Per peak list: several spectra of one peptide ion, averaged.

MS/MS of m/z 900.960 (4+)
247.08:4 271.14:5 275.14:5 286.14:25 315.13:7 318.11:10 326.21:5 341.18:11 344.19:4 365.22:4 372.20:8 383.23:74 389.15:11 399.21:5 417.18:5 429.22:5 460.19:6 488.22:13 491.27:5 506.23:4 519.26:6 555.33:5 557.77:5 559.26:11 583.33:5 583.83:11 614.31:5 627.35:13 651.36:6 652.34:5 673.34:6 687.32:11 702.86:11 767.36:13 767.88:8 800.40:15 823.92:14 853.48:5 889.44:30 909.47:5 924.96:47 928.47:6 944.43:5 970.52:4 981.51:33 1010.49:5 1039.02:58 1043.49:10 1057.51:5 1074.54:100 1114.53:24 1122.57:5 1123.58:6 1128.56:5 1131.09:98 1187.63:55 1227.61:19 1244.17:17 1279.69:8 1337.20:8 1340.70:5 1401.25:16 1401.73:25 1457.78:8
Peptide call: AVDMAAQLGADALILADLAMLEYAAERYPHIER (confidence 99%)
Modifications: none
Molecular formula: C159H254N42O49S2
Calculated mass: 3599.8116 Da
Explained intensity: 70%
Cleavages seen: 20 of 32
Species: Escherichia coli
Explained peaks: 247.08 DM internal | 271.14 AAQ internal | 286.14 b3+ | 315.13 GADA internal | 318.11 DMA internal | 389.15 DMAA internal | 399.21 y6-NH3++ | 417.18 b4+ | 488.22 b5+ | 559.26 b6+ | 651.36 y5+ | 687.32 b7+ | 702.86 y11++ | 800.40 b8+ | 823.92 y13++ | 889.44 y14++ | 924.96 y15++ | 928.47 b10+ | 970.52 y7+ | 981.51 y16++ | 1039.02 y17++ | 1043.49 b11+ | 1074.54 y18++ | 1114.53 b12+ | 1122.57 y19-NH3++ | 1131.09 y19++ | 1187.63 y20++ | 1227.61 b13+ | 1244.17 y21++ | 1279.69 y22++ | 1337.20 y23++ | 1340.70 b14+ | 1457.78 y26++

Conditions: The biological material was derived from Escherichia coli. Tandem mass spectra were obtained by HCD.